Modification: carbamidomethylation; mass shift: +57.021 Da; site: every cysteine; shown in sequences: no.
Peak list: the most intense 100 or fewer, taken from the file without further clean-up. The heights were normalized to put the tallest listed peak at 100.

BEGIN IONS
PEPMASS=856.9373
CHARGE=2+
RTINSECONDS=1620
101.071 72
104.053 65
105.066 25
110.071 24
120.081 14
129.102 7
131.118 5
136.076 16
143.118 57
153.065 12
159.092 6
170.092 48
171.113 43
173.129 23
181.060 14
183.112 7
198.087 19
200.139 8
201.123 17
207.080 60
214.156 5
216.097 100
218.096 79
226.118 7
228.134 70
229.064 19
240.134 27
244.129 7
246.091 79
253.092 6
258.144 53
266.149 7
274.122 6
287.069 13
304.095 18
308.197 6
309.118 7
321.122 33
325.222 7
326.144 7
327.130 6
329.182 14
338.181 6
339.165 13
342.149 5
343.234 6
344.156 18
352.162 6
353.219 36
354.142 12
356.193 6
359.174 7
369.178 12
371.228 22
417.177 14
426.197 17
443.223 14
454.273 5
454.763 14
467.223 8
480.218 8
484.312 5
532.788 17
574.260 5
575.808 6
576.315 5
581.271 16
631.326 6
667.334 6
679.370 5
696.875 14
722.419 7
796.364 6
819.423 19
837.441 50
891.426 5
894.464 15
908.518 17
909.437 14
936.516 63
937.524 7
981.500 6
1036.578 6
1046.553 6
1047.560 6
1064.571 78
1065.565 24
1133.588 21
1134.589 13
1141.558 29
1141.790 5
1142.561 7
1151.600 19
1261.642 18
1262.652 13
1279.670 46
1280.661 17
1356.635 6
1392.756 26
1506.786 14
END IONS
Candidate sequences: {"GLSILTHDVQSQLNMG": "99%"}
Mods: none; Elemental formula: C72H121N21O25S; Mass error: +2.2 ppm; Explained intensity: 76%; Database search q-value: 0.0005; Species: Homo sapiens
Marked peaks: y2 +MG (207.080); y3 +N (321.122); b2 +GL (171.113); b3 +S (258.144); b4 +I (371.228); b5 +L (484.312); b7 +TH (722.419); b8 +D (837.441); b9 +V (936.516); b10 +Q (1064.571); b10^2 (532.788); b11 +S (1151.600); b12 +Q (1279.670); b13 +L (1392.756); b13^2 (696.875); b14 +N (1506.786); b15^2 +M (819.423); y3-NH3 (304.095); y4-NH3 (417.177); b3-H2O (240.134); b4-H2O (353.219); b10-H2O (1046.553); b11-H2O (1133.588); b12-H2O (1261.642); b12-H2O^2 (631.326); a2 (143.118); a4 (343.234); a9 (908.518); a10 (1036.578); int LS-CO (173.129); int LS-H2O (183.112); int QS-H2O (198.087); int VQ-CO (200.139); int LS (201.123); int QS (216.097); int NM-CO (218.096); int VQ (228.134); int NM (246.091); int HD (253.092); int QSQ-H2O (326.144); int SQL (329.182); int QSQ (344.156); int HDV (352.162); int THD (354.142); int QLN (356.193); int LNM (359.174); int VQSQ (443.223); int LTHD (467.223); int HDVQ (480.218); immonium Q (101.071); immonium M (104.053); immonium H (110.071); b9 isotope (937.524); b10-H2O isotope (1047.560); b11-H2O isotope (1134.589); b12-H2O isotope (1262.652)

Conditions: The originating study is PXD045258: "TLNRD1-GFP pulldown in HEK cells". organism=Homo sapiens. Experimental condition: strain: HEK293T; material: cell lysate; genotype: transient expression of GFP-TLNRD1; treatment: GFP-TLNRD1 bait; medium: DMEM with 10% fetal bovine serum; extract: GFP-Trap pulldown. Digestion was done with trypsin. Instrument and fragmentation method: Orbitrap Fusion Lumos, HCD.